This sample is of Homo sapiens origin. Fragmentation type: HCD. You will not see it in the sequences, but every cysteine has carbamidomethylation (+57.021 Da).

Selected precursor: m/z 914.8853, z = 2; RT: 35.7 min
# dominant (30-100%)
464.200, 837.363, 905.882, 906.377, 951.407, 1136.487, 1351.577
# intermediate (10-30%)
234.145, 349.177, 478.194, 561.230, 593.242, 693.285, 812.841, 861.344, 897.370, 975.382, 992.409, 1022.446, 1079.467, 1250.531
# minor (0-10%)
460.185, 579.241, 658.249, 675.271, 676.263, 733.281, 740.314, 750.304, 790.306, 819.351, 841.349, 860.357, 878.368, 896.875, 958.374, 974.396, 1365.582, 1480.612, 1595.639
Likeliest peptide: FGGSETNGGANPFEDDSK
Estimated confidence: 99%
Modifications: none | Formula: C76H109N21O32 | Calculated mass: 1827.7548 Da | Mass error: +0.7 ppm | Taxon: Homo sapiens
Identified fragments: y2 = 234.145 | y3 = 349.177 | b5-H2O = 460.185 | y4 = 464.200 | b5 = 478.194 | b6-H2O = 561.230 | b6 = 579.241 | y5 = 593.242 | b7-H2O = 675.271 | b7-NH3 = 676.263 | b7 = 693.285 | b8-NH3 = 733.281 | y6 = 740.314 | b8 = 750.304 | b9-NH3 = 790.306 | y16++ = 812.841 | y7-H2O = 819.351 | y7 = 837.363 | y17++ = 841.349 | b10-H2O = 860.357 | b10-NH3 = 861.344 | b10 = 878.368 | parent-H2O++ = 905.882 | parent-NH3++ = 906.377 | y8 = 951.407 | b11-H2O = 974.396 | b11-NH3 = 975.382 | b11 = 992.409 | y9 = 1022.446 | y10 = 1079.467 | y11 = 1136.487 | y12 = 1250.531 | y13 = 1351.577 | b14 = 1365.582 | b15 = 1480.612 | b16 = 1595.639